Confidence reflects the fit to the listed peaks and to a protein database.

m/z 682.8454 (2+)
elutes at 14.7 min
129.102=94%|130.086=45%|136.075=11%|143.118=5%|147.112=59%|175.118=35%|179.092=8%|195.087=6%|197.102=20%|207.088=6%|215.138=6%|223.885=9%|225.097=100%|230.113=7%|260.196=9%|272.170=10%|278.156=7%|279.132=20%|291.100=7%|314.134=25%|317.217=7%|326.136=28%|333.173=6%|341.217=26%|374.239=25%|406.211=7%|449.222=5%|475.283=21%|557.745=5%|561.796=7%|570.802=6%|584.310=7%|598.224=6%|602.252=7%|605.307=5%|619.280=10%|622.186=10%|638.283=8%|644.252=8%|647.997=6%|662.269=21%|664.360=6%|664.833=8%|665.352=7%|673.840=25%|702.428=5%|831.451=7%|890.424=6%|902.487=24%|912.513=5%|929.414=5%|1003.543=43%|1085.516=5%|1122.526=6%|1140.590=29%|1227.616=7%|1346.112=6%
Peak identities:
| m/z | ion |
|---|---|
| 129.102 | y1-18 |
| 130.086 | y1-17 |
| 147.112 | y1 |
| 197.102 | a2 |
| 207.088 | b2-18 |
| 225.097 | b2 |
| 260.196 | y2 |
| 317.217 | y3 |
| 374.239 | y4 |
| 475.283 | y5 |
| 561.796 | y11-18^2 |
| 570.802 | y11^2 |
| 605.307 | y12-18^2 |
| 673.840 | precursor-18^2 |
| 702.428 | y7 |
| 831.451 | y8 |
| 890.424 | b8 |
| 902.487 | y9 |
| 1003.543 | y10 |
| 1140.590 | y11 |
| 1227.616 | y12 |
Assignment: HSHTAEQVTGGIK - almost certain, 99%
Modified residues: none
Chemical formula: C57H93N19O20
Calculated mass: 1363.6844 Da
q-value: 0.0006
From protein: Platelet-activating factor acetylhydrolase IB subunit alpha1 (Pafah1b3, Q61205)
Location: 107-119
Organism: Mus musculus
Residues whose order the peaks leave open: Q7-V8

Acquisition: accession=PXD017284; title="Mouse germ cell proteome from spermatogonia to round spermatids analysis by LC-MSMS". The biological source of the sample is Mus musculus. Experimental condition: material: male germ cells; fraction: fraction 1. The protease here was trypsin. Measured on Q Exactive HF (HCD).